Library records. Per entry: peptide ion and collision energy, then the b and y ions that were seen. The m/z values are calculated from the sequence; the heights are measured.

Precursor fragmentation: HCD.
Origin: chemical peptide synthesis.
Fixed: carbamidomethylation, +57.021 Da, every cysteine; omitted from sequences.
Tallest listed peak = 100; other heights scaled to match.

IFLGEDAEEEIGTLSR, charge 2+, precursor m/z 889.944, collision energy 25
175.119 6 y1
261.160 100 b2
262.151 15 y2
374.244 19 b3
375.235 14 y3
431.265 7 b4
476.283 12 y4
533.304 68 y5
560.308 11 b5
646.388 28 y6
674.815 1 y12²⁺
675.335 12 b6
703.326 4 y13²⁺
746.372 9 b7
759.868 80 y14²⁺
775.431 26 y7
833.402 20 y15²⁺
875.415 9 b8
904.473 40 y8
1004.457 6 b9
1033.516 40 y9
1104.553 32 y10
1133.500 14 b10
1219.580 48 y11
1246.584 8 b11
1303.605 2 b12
1348.623 20 y12
1404.653 2 b13
1405.644 78 y13
1517.737 1 b14
1518.728 39 y14
1665.797 2 y15

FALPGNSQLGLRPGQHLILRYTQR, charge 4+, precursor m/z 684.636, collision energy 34
175.119 8 y1
219.113 37 b2
332.197 3 b3
603.352 3 y15³⁺
641.046 3 y16³⁺
683.732 3 y17³⁺
712.743 6 y18³⁺
741.420 6 y12²⁺
750.757 8 y19³⁺
769.765 28 y20³⁺
802.116 100 y21³⁺
839.810 7 y22³⁺
863.489 1 y23³⁺

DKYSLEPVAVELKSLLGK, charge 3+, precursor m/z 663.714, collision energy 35
147.113 24 y1
204.134 43 y2
244.129 61 b2
317.218 16 y3
323.218 2 y6²⁺
368.679 5 b6²⁺
379.760 9 y7²⁺
407.193 37 b3
417.206 16 b7²⁺
430.302 7 y4
444.282 5 y8²⁺
466.740 3 b8²⁺
493.816 13 y9²⁺
494.225 13 b4
502.258 7 b9²⁺
517.334 28 y5
529.334 23 y10²⁺
578.869 4 y11²⁺
607.309 12 b5
627.395 100 y12²⁺
645.429 25 y6
691.916 15 y13²⁺
736.351 36 b6
748.458 8 y14²⁺
758.513 22 y7
791.974 24 y15²⁺
833.404 4 b7
873.506 20 y16²⁺
887.556 33 y8
932.472 10 b8
937.554 3 y17²⁺
986.624 21 y9
1003.509 15 b9
1057.662 24 y10
1102.578 4 b10
1156.730 5 y11
1231.620 2 b11
1253.783 26 y12
1382.825 2 y13

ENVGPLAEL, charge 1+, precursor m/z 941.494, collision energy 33
244.093 57 b2
332.182 20 y3
343.161 16 b3
400.183 19 b4
542.318 100 y5
599.340 36 y6
610.320 13 b6
681.357 30 b7

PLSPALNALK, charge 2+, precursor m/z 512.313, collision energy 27
147.113 4 y1
211.144 50 b2
260.197 2 y2
298.176 36 b3
331.234 2 y3
363.729 9 y7²⁺
407.245 7 y8²⁺
445.277 4 y4
558.361 4 y5
629.398 5 y6
693.393 1 b7
726.451 58 y7
764.430 2 b8
813.483 100 y8
926.567 20 y9